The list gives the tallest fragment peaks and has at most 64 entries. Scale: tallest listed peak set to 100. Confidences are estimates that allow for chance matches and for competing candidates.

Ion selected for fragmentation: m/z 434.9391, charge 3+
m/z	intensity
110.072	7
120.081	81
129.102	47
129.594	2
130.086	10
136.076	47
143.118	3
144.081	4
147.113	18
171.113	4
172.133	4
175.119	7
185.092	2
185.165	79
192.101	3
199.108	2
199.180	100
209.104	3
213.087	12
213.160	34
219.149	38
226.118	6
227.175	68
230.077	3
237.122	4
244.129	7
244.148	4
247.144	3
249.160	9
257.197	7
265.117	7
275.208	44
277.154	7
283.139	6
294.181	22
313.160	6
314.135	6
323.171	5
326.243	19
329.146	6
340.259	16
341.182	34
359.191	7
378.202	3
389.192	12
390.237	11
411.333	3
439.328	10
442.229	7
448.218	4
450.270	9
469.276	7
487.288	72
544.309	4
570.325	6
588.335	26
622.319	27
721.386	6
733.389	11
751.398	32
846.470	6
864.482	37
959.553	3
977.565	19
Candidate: VLILLYTPDKK [99%]
Mods: none
Elemental formula: C63H107N13O16
Precursor error: -0.3 ppm
Bond coverage: 9 of 10
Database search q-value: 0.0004
Observed mass: 1301.795 Da
Stretches of unproven order: V1-L2
Fragment assignments: y1-H2O = 129.102; y2-NH3^2+ = 129.594; y1-NH3 = 130.086; imm. Y = 136.076; y1 = 147.113; internal TP-CO = 171.113; internal PD-CO = 185.092; a2 = 185.165; internal TP = 199.108; internal LI-CO = 199.180; internal PD = 213.087; b2 = 213.160; internal LI = 227.175; internal YT-CO = 237.122; internal DK = 244.129; y4^2+ = 244.148; internal LY-CO = 249.160; y2-H2O = 257.197; internal YT = 265.117; y2 = 275.208; internal LY = 277.154; internal TPD = 314.135; b3 = 326.243; internal LIL = 340.259; internal PDK = 341.182; internal LYT = 378.202; y3 = 390.237; a4 = 411.333; b4 = 439.328; internal TPDK = 442.229; y4-H2O = 469.276; y4 = 487.288; y5-H2O = 570.325; y5 = 588.335; y6-H2O = 733.389; y6 = 751.398; y7-H2O = 846.470; y7 = 864.482; y8-H2O = 959.553; y8 = 977.565

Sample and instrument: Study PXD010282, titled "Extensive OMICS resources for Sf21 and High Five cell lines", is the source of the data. The study's record names Spodoptera frugiperda and Trichoplusia ni. Recorded for this sample: strain: Sf21; material: cells; extract: tryptic peptides, high pH reversed-phase prefractionated; method: MaxQuant Andromeda peak list, HCD FTMS. The enzyme used for digestion was trypsin. The peak lists were processed by MaxQuant, which moves fragments of known charge to their 1+ m/z.